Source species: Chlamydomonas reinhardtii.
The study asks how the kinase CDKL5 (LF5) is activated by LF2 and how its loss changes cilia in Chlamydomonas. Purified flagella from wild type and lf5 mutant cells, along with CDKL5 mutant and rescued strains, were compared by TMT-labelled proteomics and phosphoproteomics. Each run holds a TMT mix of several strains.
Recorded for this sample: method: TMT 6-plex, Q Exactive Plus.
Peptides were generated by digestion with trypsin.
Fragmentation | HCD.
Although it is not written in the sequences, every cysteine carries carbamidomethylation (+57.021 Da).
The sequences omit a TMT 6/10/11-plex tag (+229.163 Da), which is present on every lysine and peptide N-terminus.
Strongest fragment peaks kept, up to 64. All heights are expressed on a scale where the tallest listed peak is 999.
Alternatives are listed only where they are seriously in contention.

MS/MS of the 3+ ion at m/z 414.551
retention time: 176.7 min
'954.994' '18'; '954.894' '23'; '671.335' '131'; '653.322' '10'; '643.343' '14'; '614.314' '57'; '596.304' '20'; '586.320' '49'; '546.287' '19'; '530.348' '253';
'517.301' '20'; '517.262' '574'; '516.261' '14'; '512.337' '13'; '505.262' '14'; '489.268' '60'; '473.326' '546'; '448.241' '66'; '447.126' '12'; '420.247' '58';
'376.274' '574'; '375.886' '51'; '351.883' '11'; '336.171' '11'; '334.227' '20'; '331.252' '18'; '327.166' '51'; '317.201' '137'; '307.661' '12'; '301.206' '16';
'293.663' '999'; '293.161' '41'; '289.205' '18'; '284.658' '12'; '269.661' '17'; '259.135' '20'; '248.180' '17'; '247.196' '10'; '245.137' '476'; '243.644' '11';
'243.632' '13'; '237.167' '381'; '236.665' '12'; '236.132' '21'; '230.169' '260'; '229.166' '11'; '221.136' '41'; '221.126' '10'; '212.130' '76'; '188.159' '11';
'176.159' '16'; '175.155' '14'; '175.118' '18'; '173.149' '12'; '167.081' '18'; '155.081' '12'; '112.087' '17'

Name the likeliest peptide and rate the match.
* SMS(+79.97)PGPK, probability 0.99

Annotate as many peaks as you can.
y1 +K at 376.274, y2 +P at 473.326, y2^2+ at 237.167, y3 +G at 530.348, b1 +S at 317.201, b2 +M at 448.241, y3-H2O at 512.337, b3-H3PO4 at 517.262, b4-H3PO4 at 614.314, b5-H3PO4 at 671.335, a1 at 289.205, a2 at 420.247, PG internal at 155.081, cleaved tag at 230.169

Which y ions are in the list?
y1, y2 and y3.

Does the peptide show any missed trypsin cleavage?
The peptide contains none.

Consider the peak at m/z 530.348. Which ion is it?
The ion y3 gives the peak at m/z 530.348; it corresponds to the last 3 residues (GPK), charge 1+.